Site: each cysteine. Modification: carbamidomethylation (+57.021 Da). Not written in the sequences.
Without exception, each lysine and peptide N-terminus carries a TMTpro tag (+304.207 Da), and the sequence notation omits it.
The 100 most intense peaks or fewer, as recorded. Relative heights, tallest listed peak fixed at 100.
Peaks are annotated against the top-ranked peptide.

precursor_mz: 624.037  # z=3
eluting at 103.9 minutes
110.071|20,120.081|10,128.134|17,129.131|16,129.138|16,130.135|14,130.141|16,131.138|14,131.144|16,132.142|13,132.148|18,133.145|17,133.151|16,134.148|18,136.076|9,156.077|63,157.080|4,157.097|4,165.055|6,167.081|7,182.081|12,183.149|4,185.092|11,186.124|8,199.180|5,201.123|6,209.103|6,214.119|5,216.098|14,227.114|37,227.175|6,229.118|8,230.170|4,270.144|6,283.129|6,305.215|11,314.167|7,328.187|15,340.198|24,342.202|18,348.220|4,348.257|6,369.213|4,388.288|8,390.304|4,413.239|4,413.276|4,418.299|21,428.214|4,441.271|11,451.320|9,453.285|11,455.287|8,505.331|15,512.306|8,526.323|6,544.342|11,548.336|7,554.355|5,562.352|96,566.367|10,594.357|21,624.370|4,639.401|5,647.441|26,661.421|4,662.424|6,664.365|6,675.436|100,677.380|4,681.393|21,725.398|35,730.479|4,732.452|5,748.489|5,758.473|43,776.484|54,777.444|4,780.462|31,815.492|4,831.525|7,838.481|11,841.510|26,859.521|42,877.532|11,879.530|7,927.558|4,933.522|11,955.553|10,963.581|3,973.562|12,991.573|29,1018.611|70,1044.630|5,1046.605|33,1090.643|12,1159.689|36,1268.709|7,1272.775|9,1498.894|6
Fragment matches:
y1 +H: 156.077
y2 +A: 227.114
y3 +L: 340.198
y4 +I: 453.285
y5 +I: 566.367
y6 +D: 681.393
y7 +V: 780.462
y8 +V: 879.530
b1 +L: 418.299
b2 +S: 505.331
b3 +G: 562.352
b4 +L: 675.436
b5 +T: 776.484
b6 +T: 877.532
b7 +N: 991.573
b8 +V: 1090.643
y2-H2O: 209.103
b3-H2O: 544.342
b5-H2O: 758.473
b6-H2O: 859.521
b7-H2O: 973.562
a1: 390.304
a4: 647.441
a5: 748.489
a7: 963.581
NV-CO internal: 186.124
II-CO internal: 199.180
DI-CO internal: 201.123
NV internal: 214.119
TN internal: 216.098
II internal: 227.175
DI internal: 229.118
VDI internal: 328.187
DII internal: 342.202
NVVD internal: 428.214
VDII internal: 441.271
DIIL internal: 455.287
imm H: 110.071
whole tag: 305.215
reporter ion: 128.134
reporter ion: 129.131
reporter ion: 129.138
reporter ion: 130.135
reporter ion: 130.141
reporter ion: 131.138
reporter ion: 131.144
reporter ion: 132.142
reporter ion: 132.148
reporter ion: 133.145
reporter ion: 133.151
reporter ion: 134.148
y1 iso1: 157.080
Ranking: {"LSGLTTNVVDIILAH": 0.99}
Modifications: only the fixed ones | Chemical formula: C78[13C]7H145N19[15N]2O25 | Calculated mass: 1869.0896 Da | Share of listed intensity explained: 68% | Backbone bonds with an ion: 14 of 14 | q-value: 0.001 | Peptide ends: one end was not made by the enzyme

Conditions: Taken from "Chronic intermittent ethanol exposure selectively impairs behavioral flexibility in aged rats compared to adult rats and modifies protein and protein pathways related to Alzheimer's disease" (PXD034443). Sampled organism(s): Rattus norvegicus. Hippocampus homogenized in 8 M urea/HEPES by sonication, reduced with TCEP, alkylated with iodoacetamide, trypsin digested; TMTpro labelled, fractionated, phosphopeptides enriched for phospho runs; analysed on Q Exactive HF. Sample conditions: material: hippocampus; time: aged (70 weeks old at start); tmt mix: ethanol gavage and water gavage rats; fraction: 15. Proteins were proteolysed with trypsin. Instrument = Q Exactive HF.